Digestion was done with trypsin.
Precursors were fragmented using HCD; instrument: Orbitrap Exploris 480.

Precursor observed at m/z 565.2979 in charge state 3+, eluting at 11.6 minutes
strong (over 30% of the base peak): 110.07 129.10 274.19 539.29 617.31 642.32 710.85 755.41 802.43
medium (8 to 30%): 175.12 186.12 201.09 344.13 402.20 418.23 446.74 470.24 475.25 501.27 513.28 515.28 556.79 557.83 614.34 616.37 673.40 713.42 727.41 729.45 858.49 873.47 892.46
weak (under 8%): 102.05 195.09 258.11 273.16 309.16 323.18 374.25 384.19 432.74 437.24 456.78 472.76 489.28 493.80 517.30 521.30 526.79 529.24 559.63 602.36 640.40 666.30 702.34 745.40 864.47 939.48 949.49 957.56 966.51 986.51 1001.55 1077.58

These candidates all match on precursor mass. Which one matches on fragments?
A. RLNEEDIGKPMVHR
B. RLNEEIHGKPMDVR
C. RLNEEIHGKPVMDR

Answer: B

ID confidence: confident, 99%
Matched peaks: 102.05 immonium E, 110.07 immonium H, 175.12 y(1), 186.12 int GK, 195.09 int HG, 274.19 y(2), 309.16 y(5)^2, 323.18 int HGK, 344.13 int PMD, 446.74 b(7)^2, 470.24 y(8)^2, 475.25 b(8)^2, 513.28 b(4), 526.79 y(9)^2, 539.29 b(9)^2, 559.63 precursor-NH3^3, 617.31 y(5), 642.32 b(5), 702.34 b(12)-NH3^2, 710.85 b(12)^2, 727.41 a(6), 745.40 y(6), 755.41 b(6), 802.43 y(7), 864.47 a(7), 892.46 b(7), 939.48 y(8), 949.49 b(8), 1077.58 b(9)
Probably co-isolated: SGKEIVVKAEA, charge 2, m/z 565.82; its peaks: 273.16 b(3), 402.20 b(4), 418.23 y(4), 515.28 b(5), 517.30 y(5), 616.37 y(6), 713.42 b(7), 729.45 y(7), 858.49 y(8)